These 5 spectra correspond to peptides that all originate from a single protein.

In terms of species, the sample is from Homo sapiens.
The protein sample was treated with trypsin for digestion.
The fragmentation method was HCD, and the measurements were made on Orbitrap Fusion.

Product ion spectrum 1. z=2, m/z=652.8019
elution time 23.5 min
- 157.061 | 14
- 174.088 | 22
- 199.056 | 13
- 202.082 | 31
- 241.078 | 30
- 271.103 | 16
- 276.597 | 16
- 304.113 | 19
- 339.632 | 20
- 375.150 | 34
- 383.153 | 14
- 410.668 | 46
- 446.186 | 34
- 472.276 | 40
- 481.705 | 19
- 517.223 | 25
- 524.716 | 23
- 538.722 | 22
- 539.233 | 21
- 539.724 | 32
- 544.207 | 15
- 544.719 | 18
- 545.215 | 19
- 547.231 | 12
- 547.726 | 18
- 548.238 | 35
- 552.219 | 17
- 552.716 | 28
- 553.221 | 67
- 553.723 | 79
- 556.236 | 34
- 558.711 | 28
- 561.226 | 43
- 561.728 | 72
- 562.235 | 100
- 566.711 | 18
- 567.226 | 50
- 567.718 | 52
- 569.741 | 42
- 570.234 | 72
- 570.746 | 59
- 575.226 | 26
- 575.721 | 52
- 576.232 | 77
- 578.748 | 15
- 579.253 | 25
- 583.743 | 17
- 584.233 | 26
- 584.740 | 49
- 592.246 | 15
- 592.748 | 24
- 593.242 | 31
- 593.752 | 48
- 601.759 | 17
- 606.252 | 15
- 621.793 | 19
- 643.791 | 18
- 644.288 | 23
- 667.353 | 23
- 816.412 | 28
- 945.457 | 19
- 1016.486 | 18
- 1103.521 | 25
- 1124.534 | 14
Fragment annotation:
472.28 y4
816.41 y7
945.46 y8
1016.49 y9
1103.52 y10
202.08 b2
576.23 b6
271.10 b3-H2O
174.09 a2
643.79 prec-H2O(2+)
644.29 prec-NH3(2+)
Candidate sequences: {"NSSAESEQPLDK": "confident, 99%"}

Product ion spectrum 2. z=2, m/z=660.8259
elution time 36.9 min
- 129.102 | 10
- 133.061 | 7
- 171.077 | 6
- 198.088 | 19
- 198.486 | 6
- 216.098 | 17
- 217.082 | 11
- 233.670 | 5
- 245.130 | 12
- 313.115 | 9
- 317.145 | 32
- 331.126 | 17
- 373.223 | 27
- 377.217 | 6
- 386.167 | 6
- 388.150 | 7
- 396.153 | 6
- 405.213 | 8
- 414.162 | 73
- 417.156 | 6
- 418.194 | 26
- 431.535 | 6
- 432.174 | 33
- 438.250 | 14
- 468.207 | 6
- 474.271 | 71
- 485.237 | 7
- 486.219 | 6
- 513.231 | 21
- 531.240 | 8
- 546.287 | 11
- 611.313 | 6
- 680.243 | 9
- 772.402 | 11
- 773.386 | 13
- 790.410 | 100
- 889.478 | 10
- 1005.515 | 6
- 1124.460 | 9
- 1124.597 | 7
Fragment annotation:
133.06 y1
317.15 y3
418.19 y4
546.29 y5
790.41 y7
889.48 y8
217.08 b2
331.13 b3
432.17 b4
531.24 b5
772.40 y7-H2O
773.39 y7-NH3
313.12 b3-H2O
414.16 b4-H2O
513.23 b5-H2O
198.09 int. NT-H2O
216.10 int. NT
245.13 int. PF
373.22 int. PFK
377.22 int. FKT
474.27 int. PFKT
Candidate sequences: {"TDNTVPFKTPSN": "confident, 99%"}

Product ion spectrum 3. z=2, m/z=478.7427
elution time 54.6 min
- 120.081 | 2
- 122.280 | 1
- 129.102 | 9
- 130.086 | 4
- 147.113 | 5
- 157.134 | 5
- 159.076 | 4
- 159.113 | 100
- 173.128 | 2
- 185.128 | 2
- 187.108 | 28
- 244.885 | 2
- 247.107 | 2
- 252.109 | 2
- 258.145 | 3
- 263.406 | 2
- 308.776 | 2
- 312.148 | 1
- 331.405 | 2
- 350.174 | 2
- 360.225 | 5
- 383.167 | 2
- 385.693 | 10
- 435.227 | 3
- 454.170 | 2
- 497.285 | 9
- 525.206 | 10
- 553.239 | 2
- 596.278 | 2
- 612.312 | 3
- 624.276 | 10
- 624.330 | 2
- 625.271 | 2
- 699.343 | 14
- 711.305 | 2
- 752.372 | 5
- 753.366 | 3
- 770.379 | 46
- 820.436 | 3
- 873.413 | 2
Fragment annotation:
147.11 y1
360.23 y3
497.29 y4
612.31 y5
699.34 y6
350.17 y6(2+)
770.38 y7
385.69 y7(2+)
435.23 y8(2+)
187.11 b2
258.15 b3
711.31 b7
129.10 y1-H2O
130.09 y1-NH3
752.37 y7-H2O
159.11 a2
159.08 int. AS
252.11 int. HN
454.17 int. SDHN
Candidate sequences: {"SVASDHNVK": "confident, 99%"}

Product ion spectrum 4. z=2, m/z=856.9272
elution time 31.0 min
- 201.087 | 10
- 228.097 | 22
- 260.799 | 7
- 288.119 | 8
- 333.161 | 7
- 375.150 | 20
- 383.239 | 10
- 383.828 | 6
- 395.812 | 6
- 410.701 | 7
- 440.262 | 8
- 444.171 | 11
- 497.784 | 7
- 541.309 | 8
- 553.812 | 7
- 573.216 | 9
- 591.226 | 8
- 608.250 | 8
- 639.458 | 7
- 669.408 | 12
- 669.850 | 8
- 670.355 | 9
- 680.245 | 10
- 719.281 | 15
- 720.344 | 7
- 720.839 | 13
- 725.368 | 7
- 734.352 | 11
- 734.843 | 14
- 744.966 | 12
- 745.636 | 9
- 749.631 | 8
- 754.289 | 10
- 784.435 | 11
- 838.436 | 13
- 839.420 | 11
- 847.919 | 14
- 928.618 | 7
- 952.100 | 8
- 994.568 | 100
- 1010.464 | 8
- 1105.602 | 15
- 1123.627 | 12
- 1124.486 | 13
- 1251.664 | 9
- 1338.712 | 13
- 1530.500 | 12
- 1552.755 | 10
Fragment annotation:
383.24 y3
440.26 y4
541.31 y5
669.41 y6
784.44 y7
994.57 y9
497.78 y9(2+)
1251.66 y11
1338.71 y12
669.85 y12(2+)
375.15 b4
591.23 b6
719.28 b7
734.35 b14(2+)
1105.60 y10-NH3
725.37 y13-H2O(2+)
228.10 b3-H2O
444.17 b5-H2O
573.22 b6-H2O
847.92 prec-H2O(2+)
201.09 int. AE
288.12 int. SAE
670.36 y12(2+) M+1
Candidate sequences: {"SSAESEQPLDKTGHVK": "confident, 99%"}

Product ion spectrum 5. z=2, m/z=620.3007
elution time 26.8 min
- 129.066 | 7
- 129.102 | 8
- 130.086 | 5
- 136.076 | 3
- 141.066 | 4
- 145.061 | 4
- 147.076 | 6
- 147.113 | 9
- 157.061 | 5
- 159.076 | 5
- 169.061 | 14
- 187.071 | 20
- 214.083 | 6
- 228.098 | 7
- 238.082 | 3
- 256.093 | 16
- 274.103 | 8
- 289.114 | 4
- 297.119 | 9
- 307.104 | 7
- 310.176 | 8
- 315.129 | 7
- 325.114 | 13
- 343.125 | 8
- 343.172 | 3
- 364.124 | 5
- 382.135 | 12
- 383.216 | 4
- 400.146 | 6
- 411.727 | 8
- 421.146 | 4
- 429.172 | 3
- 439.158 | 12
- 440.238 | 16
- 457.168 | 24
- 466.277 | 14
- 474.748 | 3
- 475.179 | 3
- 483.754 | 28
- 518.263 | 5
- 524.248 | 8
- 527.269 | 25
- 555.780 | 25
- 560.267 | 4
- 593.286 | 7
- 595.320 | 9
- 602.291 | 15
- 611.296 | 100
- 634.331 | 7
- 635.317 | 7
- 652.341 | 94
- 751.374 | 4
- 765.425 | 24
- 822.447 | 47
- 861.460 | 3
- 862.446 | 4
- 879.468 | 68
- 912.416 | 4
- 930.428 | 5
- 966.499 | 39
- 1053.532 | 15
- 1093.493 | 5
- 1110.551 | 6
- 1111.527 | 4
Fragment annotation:
147.11 y1
310.18 y2
466.28 y3
595.32 y4
652.34 y5
765.43 y6
383.22 y6(2+)
822.45 y7
411.73 y7(2+)
879.47 y8
440.24 y8(2+)
966.50 y9
483.75 y9(2+)
1053.53 y10
527.27 y10(2+)
1110.55 y11
555.78 y11(2+)
187.07 b2
274.10 b3
475.18 b6
930.43 b10
1093.49 b11
129.10 y1-H2O
130.09 y1-NH3
634.33 y5-H2O
635.32 y5-NH3
861.46 y8-H2O
862.45 y8-NH3
474.75 y9-H2O(2+)
518.26 y10-H2O(2+)
169.06 b2-H2O
256.09 b3-H2O
343.13 b4-H2O
400.15 b5-H2O
457.17 b6-H2O
912.42 b10-H2O
159.08 a2
611.30 prec-H2O(2+)
145.06 int. GS
289.11 int. GSSG
343.17 int. GER
136.08 imm(Y)
Candidate sequences: {"EGSSGGIGERYK": "confident, 99%"}

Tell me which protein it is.
PAX3- and PAX7-binding protein 1 (PAXBP1, Q9Y5B6).

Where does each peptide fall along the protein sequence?
NSSAESEQPLDK (153-164), SSAESEQPLDKTGHVK (154-169), TDNTVPFKTPSN (370-381), EGSSGGIGERYK (431-442), SVASDHNVK (900-908).

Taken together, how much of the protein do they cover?
50 out of 917 residues (5%).